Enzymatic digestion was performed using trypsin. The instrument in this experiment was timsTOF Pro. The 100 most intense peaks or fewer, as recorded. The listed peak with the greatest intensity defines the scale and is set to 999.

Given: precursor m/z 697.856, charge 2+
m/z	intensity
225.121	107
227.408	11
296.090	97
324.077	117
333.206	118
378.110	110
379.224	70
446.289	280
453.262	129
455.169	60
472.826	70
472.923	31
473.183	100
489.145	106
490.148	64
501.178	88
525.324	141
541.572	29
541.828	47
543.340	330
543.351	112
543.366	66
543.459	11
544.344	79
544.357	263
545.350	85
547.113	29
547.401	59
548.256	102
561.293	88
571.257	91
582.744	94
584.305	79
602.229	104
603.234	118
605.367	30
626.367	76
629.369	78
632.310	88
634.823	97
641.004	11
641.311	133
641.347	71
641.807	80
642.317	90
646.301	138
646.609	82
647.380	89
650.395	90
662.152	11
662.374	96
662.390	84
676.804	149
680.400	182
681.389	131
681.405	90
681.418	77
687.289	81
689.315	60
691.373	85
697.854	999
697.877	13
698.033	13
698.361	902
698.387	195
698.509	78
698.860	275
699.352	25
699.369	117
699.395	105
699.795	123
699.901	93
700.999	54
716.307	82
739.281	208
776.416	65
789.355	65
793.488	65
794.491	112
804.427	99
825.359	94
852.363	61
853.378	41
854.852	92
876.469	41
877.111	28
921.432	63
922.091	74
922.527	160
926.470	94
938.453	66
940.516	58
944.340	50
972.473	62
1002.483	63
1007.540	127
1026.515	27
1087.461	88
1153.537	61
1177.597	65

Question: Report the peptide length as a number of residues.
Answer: A total of 12 residues.

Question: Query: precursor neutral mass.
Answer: Evaluating 2 × (m/z − 1.00728) gives 1393.697 Da.

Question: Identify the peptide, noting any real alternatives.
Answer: LDDEEIHPLSVK
ID confidence: confident, 99%

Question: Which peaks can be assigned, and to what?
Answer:
697.854 precursor(2+)
698.361 precursor(2+) M+1
446.289 y4
698.860 precursor(2+) M+2
680.400 y6
922.527 y8
525.324 y5-H2O
641.311 y11(2+)
453.262 y8-NH3(2+)
333.206 y3
543.351 y5
489.145 internal DDEE
602.229 b5
473.183 b4
681.405 y6 M+1
632.310 y11-H2O(2+)
662.390 y6-H2O
641.807 y11(2+) M+1
793.488 y7
490.148 internal DDEE M+1
852.363 b7
455.169 b4-H2O

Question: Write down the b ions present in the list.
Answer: b4, b5 and b7.

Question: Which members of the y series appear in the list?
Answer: y3, y4, y5, y6, y7, y8 and y11.